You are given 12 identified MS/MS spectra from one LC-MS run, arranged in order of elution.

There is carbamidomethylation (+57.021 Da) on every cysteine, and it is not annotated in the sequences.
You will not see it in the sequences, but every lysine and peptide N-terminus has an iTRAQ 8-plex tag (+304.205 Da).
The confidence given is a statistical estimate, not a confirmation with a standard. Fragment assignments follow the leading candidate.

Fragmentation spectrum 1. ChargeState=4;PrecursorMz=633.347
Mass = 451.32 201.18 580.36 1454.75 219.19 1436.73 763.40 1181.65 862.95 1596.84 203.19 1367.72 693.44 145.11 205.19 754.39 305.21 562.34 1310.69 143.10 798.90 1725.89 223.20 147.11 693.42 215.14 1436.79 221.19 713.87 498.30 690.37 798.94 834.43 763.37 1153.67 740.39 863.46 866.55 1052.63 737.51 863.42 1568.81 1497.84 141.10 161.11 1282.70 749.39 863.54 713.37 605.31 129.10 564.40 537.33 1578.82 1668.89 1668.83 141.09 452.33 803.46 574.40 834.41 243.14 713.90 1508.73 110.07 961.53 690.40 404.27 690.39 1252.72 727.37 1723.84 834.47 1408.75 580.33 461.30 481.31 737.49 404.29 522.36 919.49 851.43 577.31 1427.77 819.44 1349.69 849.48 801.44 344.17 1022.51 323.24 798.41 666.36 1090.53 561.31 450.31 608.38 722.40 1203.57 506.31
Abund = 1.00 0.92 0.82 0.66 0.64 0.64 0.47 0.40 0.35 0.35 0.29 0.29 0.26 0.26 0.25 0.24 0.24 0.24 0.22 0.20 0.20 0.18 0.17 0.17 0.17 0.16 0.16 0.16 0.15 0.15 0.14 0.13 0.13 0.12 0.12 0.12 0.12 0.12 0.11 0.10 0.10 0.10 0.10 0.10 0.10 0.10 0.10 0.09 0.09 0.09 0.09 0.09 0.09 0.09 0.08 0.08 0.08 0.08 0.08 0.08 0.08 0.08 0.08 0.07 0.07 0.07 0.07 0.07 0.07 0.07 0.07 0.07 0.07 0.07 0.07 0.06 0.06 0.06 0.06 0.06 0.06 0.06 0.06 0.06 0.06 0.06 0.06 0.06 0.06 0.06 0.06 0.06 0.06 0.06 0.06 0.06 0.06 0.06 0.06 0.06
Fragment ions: 305.21 -> tag ion | 451.32 -> y1 | 498.30 -> b3^2 | 562.34 -> y2-H2O | 580.36 -> y2 | 666.36 -> y11-H2O^2 | 693.44 -> y3 | 737.51 -> b1 | 754.39 -> b9-H2O^2 | 763.40 -> b9^2 | 834.43 -> b11^2 | 862.95 -> b12^2 | 863.54 -> y5 | 866.55 -> b2 | 919.49 -> b13^2 | 1052.63 -> b4 | 1153.67 -> a5 | 1181.65 -> b5 | 1282.70 -> a6 | 1310.69 -> b6 | 1349.69 -> b7-H2O | 1367.72 -> b7 | 1436.73 -> b8-H2O | 1454.75 -> b8 | 1578.82 -> b10-H2O | 1596.84 -> b10
Plausible peptides:
1. KEEGEEGSAAAGLLEK | 0.99

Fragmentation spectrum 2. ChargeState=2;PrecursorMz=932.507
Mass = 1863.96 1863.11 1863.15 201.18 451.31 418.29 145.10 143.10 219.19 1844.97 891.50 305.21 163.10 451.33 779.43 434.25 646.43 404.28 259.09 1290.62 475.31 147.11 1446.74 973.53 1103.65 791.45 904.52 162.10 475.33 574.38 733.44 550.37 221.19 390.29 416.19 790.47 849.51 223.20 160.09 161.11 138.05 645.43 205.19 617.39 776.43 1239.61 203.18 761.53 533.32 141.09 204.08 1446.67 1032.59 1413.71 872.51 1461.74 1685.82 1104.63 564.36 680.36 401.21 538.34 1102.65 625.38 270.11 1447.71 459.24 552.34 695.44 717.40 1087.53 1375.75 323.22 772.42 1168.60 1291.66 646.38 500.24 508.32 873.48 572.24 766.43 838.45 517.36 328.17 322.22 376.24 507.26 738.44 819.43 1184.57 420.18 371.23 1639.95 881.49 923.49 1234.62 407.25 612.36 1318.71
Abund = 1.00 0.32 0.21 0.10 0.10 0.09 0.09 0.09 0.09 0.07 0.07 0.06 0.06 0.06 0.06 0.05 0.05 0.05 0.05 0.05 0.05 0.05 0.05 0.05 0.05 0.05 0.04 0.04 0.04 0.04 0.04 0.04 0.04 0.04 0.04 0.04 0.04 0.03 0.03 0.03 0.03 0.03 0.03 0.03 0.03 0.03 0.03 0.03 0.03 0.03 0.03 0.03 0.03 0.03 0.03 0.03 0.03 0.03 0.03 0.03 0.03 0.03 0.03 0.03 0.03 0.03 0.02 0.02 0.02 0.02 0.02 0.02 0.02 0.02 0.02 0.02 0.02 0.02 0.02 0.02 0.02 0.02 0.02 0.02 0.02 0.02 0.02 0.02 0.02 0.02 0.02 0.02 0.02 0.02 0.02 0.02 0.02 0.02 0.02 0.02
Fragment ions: 305.21 -> tag ion | 390.29 -> a1 | 451.31 -> y1 | 475.33 -> b2 | 574.38 -> b3 | 625.38 -> y3 | 645.43 -> b4 | 873.48 -> b6-H2O | 891.50 -> b6 | 923.49 -> prec-H2O^2 | 973.53 -> y6 | 1239.61 -> b9 | 1290.62 -> y9 | 1413.71 -> b11 | 1446.74 -> y11
Plausible peptides:
1. IGVAMDFSNSSK | 0.90
Species: Arachis hypogaea

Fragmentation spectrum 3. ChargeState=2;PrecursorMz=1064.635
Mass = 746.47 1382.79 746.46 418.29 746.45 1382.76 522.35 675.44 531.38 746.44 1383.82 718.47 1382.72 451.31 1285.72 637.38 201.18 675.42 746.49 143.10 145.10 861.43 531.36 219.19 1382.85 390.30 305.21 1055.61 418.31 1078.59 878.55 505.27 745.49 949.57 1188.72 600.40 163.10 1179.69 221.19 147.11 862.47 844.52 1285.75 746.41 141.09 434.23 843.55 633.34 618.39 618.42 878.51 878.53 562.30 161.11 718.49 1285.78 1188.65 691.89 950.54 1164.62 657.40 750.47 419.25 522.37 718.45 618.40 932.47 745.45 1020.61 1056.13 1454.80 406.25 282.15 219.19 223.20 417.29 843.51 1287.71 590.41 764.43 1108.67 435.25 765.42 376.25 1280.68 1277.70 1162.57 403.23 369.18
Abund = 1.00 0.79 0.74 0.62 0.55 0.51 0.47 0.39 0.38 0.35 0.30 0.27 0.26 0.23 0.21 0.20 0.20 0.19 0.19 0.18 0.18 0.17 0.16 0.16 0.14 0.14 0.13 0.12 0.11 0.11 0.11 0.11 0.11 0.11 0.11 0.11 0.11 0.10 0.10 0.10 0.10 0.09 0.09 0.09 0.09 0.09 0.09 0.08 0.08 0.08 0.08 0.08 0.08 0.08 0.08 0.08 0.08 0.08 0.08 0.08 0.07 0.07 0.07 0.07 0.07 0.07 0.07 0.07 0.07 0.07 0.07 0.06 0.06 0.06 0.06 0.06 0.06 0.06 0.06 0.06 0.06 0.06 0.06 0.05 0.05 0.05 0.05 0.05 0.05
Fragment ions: 390.30 -> a1 | 418.29 -> b1 | 451.31 -> y1 | 522.35 -> y2 | 531.38 -> b2 | 590.41 -> a3 | 600.40 -> b3-H2O | 618.42 -> b3 | 637.38 -> y3 | 675.44 -> b4 | 746.47 -> b5 | 750.47 -> y4 | 878.53 -> y6 | 949.57 -> y7 | 1020.61 -> y8 | 1055.61 -> prec-H2O^2 | 1056.13 -> prec-NH3^2 | 1108.67 -> b9 | 1179.69 -> b10 | 1285.75 -> y11 | 1382.79 -> y12
Plausible peptides:
1. LLSGAPPPAAAGALDAK | 0.99

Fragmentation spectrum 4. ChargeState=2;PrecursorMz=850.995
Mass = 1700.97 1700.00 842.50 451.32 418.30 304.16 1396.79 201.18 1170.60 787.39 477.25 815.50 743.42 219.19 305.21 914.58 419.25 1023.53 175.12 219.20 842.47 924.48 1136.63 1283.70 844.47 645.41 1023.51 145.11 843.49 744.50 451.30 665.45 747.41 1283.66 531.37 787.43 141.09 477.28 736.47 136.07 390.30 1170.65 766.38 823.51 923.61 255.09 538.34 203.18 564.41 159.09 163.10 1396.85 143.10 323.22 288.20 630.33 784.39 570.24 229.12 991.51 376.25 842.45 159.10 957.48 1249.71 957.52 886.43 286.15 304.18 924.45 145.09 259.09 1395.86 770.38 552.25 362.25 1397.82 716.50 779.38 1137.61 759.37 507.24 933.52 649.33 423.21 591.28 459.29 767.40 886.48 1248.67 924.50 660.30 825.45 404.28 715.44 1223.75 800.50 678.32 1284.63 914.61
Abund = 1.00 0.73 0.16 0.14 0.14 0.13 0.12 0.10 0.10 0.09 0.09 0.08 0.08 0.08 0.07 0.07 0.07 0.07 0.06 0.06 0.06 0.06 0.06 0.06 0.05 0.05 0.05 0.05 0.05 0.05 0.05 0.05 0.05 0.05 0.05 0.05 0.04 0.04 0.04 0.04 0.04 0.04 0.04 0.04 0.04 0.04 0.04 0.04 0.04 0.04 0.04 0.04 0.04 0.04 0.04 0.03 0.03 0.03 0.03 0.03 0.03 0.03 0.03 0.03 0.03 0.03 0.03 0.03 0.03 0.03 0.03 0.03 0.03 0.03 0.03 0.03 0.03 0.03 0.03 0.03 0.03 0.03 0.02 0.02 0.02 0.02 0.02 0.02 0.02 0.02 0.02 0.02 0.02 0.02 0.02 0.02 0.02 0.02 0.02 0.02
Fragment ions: 175.12 -> y1 | 286.15 -> y2-H2O | 304.16 -> y2 | 390.30 -> a1 | 418.30 -> b1 | 645.41 -> b3 | 716.50 -> a4 | 744.50 -> b4 | 770.38 -> y7-NH3 | 787.39 -> y7 | 842.47 -> prec-NH3^2 | 914.58 -> b6 | 957.52 -> y9 | 1170.60 -> y11 | 1283.70 -> y12 | 1397.82 -> b11 | 1700.97 -> prec
Plausible peptides:
1. LINVAVPGTIDER | 0.99

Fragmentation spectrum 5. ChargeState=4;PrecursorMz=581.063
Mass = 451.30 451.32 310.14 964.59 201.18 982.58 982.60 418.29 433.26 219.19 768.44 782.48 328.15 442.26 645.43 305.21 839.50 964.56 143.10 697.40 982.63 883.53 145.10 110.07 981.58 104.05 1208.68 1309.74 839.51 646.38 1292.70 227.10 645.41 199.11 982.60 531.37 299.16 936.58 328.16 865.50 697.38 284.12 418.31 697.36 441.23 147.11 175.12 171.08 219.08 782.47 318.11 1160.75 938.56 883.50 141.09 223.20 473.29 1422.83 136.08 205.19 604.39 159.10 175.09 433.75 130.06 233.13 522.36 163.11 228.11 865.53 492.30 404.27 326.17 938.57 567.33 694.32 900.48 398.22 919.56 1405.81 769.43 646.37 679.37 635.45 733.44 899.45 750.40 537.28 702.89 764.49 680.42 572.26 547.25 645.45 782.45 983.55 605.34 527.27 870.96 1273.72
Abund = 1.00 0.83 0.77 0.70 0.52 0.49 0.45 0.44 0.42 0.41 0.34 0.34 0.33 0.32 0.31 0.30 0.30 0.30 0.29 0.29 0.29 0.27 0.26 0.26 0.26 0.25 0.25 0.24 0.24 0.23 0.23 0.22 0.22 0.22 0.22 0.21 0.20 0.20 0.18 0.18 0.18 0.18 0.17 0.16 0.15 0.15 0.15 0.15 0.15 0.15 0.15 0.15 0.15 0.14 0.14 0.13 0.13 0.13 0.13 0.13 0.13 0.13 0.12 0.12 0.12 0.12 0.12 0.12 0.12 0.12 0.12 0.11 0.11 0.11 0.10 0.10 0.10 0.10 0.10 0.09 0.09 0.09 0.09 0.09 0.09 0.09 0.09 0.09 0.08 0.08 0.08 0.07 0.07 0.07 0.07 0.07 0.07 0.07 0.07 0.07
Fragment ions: 104.05 -> imm M | 110.07 -> imm H | 310.14 -> PET-H2O internal | 326.17 -> VPE internal | 328.15 -> PET internal | 418.29 -> b1 | 433.26 -> b5-H2O^2 | 433.75 -> b5-NH3^2 | 441.23 -> y5-H2O^2 | 442.26 -> b5^2 | 451.32 -> y1 | 645.43 -> b3 | 646.37 -> b9-H2O^2 | 679.37 -> y3-H2O | 697.38 -> y3 | 768.44 -> b11-H2O^2 | 782.48 -> b4 | 865.53 -> b5-H2O | 883.53 -> b5 | 899.45 -> y5 | 964.59 -> b6-H2O | 982.60 -> b6 | 1208.68 -> b8 | 1292.70 -> b9-NH3 | 1309.74 -> b9 | 1405.81 -> b10-NH3 | 1422.83 -> b10
Plausible peptides:
1. IINHTVPETLMADMK | 0.99

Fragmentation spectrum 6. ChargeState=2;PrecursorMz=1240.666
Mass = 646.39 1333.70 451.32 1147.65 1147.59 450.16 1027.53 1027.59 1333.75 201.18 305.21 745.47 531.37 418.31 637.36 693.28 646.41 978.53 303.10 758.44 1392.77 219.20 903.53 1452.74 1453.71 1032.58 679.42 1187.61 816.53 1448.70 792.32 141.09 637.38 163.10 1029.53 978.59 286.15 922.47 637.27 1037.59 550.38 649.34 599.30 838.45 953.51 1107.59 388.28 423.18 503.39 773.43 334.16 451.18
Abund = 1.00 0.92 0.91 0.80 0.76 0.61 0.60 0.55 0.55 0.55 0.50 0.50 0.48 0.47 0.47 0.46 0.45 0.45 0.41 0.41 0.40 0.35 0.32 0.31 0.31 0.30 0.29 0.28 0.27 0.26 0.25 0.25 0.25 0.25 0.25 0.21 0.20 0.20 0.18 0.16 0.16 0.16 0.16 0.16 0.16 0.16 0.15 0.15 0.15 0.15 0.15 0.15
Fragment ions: 305.21 -> tag ion | 451.32 -> y1 | 503.39 -> a2 | 531.37 -> b2 | 637.38 -> y3 | 646.41 -> b3 | 745.47 -> b4 | 903.53 -> b6 | 1032.58 -> b7 | 1107.59 -> y7 | 1147.59 -> b8 | 1333.70 -> y9 | 1448.70 -> y10
Plausible peptides:
1. LLDVASEDPEEPMIGEK | 0.99
Species: Arachis hypogaea

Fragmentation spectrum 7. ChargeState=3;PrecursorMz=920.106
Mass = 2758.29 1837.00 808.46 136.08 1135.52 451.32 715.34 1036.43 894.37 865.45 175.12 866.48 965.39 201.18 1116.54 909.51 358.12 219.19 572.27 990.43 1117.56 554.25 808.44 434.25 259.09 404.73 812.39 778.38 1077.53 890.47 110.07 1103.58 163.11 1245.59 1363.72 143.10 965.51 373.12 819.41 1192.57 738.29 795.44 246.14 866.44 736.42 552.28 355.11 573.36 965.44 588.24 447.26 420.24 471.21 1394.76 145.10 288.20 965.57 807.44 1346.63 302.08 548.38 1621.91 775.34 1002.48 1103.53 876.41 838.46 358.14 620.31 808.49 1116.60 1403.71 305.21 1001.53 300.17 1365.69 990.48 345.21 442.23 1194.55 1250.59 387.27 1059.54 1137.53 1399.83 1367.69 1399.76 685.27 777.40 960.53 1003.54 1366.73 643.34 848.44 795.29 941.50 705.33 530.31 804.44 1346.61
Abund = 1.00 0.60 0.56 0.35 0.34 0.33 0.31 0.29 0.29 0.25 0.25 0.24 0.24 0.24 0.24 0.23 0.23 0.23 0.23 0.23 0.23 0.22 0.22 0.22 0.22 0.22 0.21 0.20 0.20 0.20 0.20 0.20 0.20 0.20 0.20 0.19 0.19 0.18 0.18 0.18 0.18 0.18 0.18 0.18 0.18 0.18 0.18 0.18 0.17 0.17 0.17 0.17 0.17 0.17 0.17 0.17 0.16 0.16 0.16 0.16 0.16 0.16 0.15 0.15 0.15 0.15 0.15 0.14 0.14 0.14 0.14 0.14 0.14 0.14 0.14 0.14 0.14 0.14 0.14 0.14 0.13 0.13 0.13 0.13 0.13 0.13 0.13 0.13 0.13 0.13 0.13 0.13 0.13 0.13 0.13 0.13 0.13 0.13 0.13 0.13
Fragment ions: 404.73 -> y4^2 | 434.25 -> b1 | 451.32 -> y1 | 620.31 -> b3 | 808.46 -> y4 | 819.41 -> b5 | 990.48 -> b7 | 1103.58 -> b8 | 1363.72 -> b10
Plausible peptides:
1. EGEAQGNLFLDDDELPEMK | 0.90

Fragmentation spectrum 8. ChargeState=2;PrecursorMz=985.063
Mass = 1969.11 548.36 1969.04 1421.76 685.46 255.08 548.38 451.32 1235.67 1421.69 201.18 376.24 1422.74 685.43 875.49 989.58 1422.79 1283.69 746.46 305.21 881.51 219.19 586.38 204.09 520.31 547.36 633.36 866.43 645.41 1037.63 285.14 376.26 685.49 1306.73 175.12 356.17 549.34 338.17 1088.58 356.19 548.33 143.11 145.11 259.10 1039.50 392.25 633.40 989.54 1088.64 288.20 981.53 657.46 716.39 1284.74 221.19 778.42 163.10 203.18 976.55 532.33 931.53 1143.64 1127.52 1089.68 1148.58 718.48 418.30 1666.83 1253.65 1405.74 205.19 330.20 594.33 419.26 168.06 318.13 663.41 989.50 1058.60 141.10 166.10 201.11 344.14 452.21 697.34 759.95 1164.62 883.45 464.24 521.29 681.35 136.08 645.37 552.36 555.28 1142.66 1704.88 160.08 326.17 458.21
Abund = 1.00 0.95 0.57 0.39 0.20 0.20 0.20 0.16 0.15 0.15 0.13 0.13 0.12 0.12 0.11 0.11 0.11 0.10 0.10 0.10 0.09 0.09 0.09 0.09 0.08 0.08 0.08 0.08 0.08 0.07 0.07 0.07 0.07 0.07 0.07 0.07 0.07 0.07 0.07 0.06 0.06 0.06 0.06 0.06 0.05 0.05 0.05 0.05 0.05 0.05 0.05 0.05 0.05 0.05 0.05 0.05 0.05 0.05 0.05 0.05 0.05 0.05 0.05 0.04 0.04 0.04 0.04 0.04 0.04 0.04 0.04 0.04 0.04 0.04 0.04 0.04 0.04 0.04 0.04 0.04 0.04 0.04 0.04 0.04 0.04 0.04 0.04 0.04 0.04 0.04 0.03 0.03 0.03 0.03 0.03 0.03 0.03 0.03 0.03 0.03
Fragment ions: 305.21 -> tag ion | 392.25 -> b1 | 451.32 -> y1 | 520.31 -> b2 | 548.36 -> y2 | 718.48 -> a4 | 746.46 -> b4 | 881.51 -> y5 | 976.55 -> prec-NH3^2 | 989.54 -> b6 | 1088.64 -> b7 | 1235.67 -> b8 | 1306.73 -> b9 | 1421.76 -> b10 | 1969.11 -> prec
Plausible peptides:
1. SQLLENVFADPK | 0.99

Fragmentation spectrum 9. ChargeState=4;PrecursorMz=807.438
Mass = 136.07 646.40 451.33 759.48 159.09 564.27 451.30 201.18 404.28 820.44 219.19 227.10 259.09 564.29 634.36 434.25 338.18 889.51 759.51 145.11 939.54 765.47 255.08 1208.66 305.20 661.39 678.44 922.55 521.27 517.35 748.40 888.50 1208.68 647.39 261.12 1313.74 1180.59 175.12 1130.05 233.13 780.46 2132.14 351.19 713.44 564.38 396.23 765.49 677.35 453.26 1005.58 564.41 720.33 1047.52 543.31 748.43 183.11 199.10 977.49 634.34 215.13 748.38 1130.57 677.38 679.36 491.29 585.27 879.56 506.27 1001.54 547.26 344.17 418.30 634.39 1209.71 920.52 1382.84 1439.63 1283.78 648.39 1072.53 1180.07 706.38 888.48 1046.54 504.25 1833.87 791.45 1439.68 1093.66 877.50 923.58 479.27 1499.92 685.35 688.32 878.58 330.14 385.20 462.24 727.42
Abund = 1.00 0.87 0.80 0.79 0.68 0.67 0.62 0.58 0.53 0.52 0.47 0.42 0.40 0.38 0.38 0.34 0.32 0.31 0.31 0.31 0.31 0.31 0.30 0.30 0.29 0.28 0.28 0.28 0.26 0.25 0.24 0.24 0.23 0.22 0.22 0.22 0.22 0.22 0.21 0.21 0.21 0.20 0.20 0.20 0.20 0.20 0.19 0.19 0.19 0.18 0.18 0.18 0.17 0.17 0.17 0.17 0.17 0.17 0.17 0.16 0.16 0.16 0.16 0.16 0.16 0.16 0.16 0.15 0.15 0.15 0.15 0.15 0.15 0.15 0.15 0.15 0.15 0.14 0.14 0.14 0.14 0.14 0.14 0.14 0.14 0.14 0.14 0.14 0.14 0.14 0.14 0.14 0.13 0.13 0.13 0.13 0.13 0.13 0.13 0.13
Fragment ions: 136.07 -> imm Y | 404.28 -> b1 | 451.33 -> y1 | 517.35 -> b2 | 564.41 -> y2 | 646.40 -> b3 | 678.44 -> y3 | 748.43 -> y4-NH3 | 759.48 -> b4 | 765.47 -> y4 | 922.55 -> b5 | 1001.54 -> y15-NH3^2 | 1005.58 -> b6-H2O | 1208.68 -> b8 | 1313.74 -> y9
Plausible peptides:
1. VLELYTNAPGLQFYTGNYLSNLK | 0.90

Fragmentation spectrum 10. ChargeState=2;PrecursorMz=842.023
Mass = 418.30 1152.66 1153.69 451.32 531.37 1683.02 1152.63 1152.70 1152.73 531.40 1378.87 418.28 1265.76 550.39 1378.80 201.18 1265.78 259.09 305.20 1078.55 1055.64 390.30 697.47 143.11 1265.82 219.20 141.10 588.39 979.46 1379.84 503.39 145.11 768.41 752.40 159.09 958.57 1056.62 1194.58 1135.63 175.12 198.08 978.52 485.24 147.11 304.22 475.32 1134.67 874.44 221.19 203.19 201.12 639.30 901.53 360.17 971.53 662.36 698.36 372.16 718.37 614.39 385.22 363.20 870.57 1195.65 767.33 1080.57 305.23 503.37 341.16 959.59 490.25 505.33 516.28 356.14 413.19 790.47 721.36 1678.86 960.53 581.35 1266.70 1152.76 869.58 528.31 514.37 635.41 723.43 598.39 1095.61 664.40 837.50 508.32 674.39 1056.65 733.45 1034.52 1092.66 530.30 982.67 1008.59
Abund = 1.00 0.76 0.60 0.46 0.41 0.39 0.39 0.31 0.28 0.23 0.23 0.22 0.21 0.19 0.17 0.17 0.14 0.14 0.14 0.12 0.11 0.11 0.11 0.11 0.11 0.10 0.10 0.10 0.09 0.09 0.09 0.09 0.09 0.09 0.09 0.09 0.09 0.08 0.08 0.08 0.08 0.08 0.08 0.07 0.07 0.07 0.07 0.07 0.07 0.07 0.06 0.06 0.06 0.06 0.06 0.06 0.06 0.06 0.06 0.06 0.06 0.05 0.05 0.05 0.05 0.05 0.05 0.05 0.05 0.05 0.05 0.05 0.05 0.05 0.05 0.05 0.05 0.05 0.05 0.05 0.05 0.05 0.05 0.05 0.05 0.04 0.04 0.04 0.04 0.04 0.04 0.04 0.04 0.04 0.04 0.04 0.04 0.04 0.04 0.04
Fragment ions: 175.12 -> y1 | 363.20 -> PPPA internal | 390.30 -> a1 | 418.30 -> b1 | 503.39 -> a2 | 514.37 -> y4 | 528.31 -> y9^2 | 531.37 -> b2 | 790.47 -> y6 | 958.57 -> y8 | 1055.64 -> y9 | 1134.67 -> y10-H2O | 1135.63 -> y10-NH3 | 1152.66 -> y10 | 1265.76 -> y11
Plausible peptides:
1. LIPPPAFEILLR | 0.99
Species: Arachis hypogaea

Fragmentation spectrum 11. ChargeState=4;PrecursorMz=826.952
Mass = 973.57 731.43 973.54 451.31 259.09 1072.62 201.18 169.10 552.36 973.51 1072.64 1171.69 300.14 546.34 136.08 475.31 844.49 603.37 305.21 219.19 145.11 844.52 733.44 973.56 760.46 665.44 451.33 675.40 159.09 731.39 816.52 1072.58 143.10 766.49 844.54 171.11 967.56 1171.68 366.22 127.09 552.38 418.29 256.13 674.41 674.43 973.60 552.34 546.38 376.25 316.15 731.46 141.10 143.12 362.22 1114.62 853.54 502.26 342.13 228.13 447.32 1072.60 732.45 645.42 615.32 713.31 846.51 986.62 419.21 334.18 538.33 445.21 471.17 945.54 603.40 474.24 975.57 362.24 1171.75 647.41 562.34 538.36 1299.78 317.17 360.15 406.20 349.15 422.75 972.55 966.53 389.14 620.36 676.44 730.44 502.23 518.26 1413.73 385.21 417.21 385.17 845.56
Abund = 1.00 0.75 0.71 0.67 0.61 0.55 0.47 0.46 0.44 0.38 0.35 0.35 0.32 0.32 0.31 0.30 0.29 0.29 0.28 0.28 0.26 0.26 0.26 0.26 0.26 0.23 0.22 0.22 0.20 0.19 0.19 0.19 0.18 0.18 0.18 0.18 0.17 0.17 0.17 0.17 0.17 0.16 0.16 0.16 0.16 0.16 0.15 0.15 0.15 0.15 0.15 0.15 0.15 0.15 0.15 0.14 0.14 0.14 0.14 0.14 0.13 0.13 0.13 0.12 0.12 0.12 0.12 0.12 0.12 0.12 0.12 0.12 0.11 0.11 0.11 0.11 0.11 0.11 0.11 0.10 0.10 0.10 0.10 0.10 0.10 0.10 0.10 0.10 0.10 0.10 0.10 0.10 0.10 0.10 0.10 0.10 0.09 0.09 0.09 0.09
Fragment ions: 136.08 -> imm Y | 334.18 -> YGL internal | 349.15 -> QYG internal | 362.24 -> b1 | 447.32 -> a2 | 451.31 -> y1 | 475.31 -> b2 | 546.34 -> b3 | 552.36 -> y2 | 603.37 -> b4 | 665.44 -> y3 | 674.41 -> b5 | 731.43 -> b6 | 766.49 -> y4 | 816.52 -> a7 | 844.52 -> b7 | 853.54 -> y5 | 967.56 -> y6 | 973.56 -> b8 | 1072.64 -> b9 | 1114.62 -> y7 | 1171.69 -> b10
Plausible peptides:
1. GLAGAGLEVVQYGLASTPAMFNSTLTK | 0.99

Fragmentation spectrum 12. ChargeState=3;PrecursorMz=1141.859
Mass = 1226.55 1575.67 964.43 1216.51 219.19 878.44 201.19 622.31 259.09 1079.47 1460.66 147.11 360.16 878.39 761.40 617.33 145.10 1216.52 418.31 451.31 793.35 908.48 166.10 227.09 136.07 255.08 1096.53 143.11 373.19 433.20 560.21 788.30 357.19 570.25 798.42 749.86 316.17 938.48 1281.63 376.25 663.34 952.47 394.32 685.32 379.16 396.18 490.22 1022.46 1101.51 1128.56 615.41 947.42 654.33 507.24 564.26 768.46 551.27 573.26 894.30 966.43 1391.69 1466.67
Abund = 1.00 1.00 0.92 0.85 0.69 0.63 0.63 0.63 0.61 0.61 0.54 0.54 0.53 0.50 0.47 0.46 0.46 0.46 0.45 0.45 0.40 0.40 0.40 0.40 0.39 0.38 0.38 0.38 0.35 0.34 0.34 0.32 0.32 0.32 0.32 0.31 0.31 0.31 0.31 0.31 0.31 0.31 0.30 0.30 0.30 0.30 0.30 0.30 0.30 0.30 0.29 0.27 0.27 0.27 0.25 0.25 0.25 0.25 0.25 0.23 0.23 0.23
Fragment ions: 551.27 -> b10^2 | 622.31 -> b3 | 947.42 -> y11-H2O | 964.43 -> b9 | 1022.46 -> y12 | 1079.47 -> y13 | 1101.51 -> b10 | 1216.52 -> b11 | 1226.55 -> y14 | 1460.66 -> b13 | 1575.67 -> b14
Plausible peptides:
1. EGMGGGGGGHDPFDIFQSFFGGSPFGSGGGGSR | 0.90
Species: Arachis hypogaea

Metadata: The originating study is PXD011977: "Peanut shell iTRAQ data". Taxonomy: Arachis hypogaea. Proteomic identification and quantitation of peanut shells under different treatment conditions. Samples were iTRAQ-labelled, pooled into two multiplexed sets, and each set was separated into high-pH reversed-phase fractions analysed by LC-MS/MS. Recorded for this sample: run type: fraction series; material: shell; extract: high-pH reversed-phase peptide fraction; itraq channels: mixed treatment conditions. Digestion enzyme: trypsin. The instrument used was TripleTOF 5600.